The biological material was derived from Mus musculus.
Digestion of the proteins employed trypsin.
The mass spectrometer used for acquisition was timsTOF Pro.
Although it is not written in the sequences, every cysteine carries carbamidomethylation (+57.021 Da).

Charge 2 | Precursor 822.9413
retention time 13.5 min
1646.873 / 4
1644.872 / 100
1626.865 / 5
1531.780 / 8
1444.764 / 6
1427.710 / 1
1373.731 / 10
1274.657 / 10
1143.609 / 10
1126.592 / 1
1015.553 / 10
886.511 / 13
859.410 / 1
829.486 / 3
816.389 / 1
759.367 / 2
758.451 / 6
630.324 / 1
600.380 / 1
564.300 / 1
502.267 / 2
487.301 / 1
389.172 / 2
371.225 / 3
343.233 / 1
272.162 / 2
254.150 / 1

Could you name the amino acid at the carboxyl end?
K, that is, lysine.

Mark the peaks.
254.150 = b3-18, 272.162 = b3, 343.233 = a4, 371.225 = b4, 487.301 = y4, 502.267 = b5, 600.380 = y5, 630.324 = b6, 758.451 = y7, 759.367 = b7, 816.389 = b8, 829.486 = y8, 886.511 = y9, 1015.553 = y10, 1126.592 = y11-17, 1143.609 = y11, 1274.657 = y12, 1373.731 = y13, 1427.710 = y14-17, 1444.764 = y14, 1531.780 = y15, 1644.872 = p

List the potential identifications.
ISAVMQEGAASLSRPK (prob. 99%)